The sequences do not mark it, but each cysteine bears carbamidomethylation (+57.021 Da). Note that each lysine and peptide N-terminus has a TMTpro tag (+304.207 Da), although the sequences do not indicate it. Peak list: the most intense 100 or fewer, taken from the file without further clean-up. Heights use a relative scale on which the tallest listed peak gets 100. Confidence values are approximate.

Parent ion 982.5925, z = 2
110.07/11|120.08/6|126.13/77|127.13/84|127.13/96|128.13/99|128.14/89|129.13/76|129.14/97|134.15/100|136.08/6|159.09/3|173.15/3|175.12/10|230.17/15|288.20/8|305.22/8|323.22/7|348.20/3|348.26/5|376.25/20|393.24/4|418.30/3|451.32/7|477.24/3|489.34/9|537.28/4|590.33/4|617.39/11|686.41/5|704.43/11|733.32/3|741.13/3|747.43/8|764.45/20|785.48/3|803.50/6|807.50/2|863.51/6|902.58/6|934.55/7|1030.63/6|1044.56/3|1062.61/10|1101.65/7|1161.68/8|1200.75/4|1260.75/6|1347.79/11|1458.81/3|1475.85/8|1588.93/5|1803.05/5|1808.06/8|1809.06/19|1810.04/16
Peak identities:
ion	m/z
tag reporter	134.15
tag reporter	128.13
tag reporter	129.14
tag reporter	127.13
tag reporter	128.14
tag reporter	127.13
tag reporter	126.13
tag reporter	129.13
b1	376.25
y6	764.45
b3	617.39
b4	704.43
H immonium	110.07
y12	1347.79
y1	175.12
y9	1062.61
b2	489.34
intact tag	305.22
y2	288.20
y13	1475.85
y6-NH3	747.43
y10	1161.68
y8	934.55
b8	1101.65
b5	803.50
y11	1260.75
b6	902.58
y7	863.51
b7	1030.63
y14	1588.93
a1	348.26
b4-H2O	686.41
b9	1200.75
int(PLHEL)	590.33
y4-NH3	537.28
int(PLHE)	477.24
int(PLH)	348.20
b5-H2O	785.48
y13-NH3	1458.81
Candidate: ALQSVVQAVPLHELR
Confidence: 99%
Monoisotopic mass: 1963.1539 Da
Mass error: +8.4 ppm
Backbone bonds with an ion: 11 of 14
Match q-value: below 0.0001
Organism: Mus musculus
Neutral mass: 1963.170 Da
Order not shown by the fragments: P10-E13

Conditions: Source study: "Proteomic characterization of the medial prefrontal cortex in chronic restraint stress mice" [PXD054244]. Species sampled: Mus musculus. Experimental condition: material: medial prefrontal cortex. Cleavage enzyme: trypsin. The measurements were made on Orbitrap Fusion Lumos.